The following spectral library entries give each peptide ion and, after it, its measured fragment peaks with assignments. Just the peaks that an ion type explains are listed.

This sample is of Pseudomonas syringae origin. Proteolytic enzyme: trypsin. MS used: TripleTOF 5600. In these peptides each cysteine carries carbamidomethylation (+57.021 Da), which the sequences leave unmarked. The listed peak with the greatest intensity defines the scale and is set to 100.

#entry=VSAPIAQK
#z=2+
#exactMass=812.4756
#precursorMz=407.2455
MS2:
556.34/100.00(y5) 714.42/79.56(y7) 346.21/19.37(y3) 813.48/18.98(precursor) 169.10/15.11(b2-H2O) 159.11/15.04(a2) 459.29/11.70(y4) 627.38/10.26(y6)
258.15/10.15(b3) 410.24/8.94(PIAQ internal) 187.11/8.22(b2) 240.14/7.14(b3-H2O) 539.31/6.02(b6) 696.40/5.42(y7-H2O) 697.39/4.96(y7-NH3) 257.16/4.36(y2-H2O)
282.18/4.26(API internal) 355.20/3.70(b4) 353.22/3.49(APIA internal) 398.24/3.10(precursor-H2O++) 398.73/2.71(precursor-NH3++)
P(correct): 99%